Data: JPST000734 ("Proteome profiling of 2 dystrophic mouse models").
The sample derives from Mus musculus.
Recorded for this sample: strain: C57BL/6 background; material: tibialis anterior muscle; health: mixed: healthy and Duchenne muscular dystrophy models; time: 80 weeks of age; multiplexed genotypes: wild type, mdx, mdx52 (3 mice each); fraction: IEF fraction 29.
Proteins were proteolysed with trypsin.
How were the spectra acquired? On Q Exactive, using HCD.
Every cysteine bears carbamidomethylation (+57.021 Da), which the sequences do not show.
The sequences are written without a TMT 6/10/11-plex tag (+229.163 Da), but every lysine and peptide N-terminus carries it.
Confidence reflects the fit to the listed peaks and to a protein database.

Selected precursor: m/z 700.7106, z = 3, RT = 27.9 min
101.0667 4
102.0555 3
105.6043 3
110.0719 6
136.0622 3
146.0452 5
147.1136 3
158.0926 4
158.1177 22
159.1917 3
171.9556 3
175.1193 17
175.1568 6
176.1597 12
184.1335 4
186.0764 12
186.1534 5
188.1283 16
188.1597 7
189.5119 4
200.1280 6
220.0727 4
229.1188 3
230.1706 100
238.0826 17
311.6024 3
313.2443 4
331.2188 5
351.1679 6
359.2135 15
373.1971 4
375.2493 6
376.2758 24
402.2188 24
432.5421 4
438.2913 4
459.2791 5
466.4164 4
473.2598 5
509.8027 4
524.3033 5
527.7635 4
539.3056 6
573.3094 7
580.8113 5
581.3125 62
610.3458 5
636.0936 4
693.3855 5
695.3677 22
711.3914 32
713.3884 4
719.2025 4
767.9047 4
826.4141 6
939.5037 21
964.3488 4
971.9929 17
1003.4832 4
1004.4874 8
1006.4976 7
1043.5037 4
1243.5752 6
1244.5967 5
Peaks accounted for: 230.1706: tag ion, 581.3125: b7^2, 711.3914: y4, 402.2188: b2, 376.2758: y1, 695.3677: b9^2, 939.5037: y6, 539.3056: y2, 826.4141: y5, 693.3855: y4-H2O, 459.2791: b5^2, 610.3458: y3, 473.2598: b3, 527.7635: y7^2, 102.0555: Imm-E
Suggested sequence: GDASKEDIDTAM(+31.99)K (prob. 90%)
Modified residues: dioxidation on M12
Elemental formula: C79[13C]12H153N18[15N]3O32S
Error: +3.6 ppm
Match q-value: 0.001
Stretches of unproven order: G1-D2, S4-K5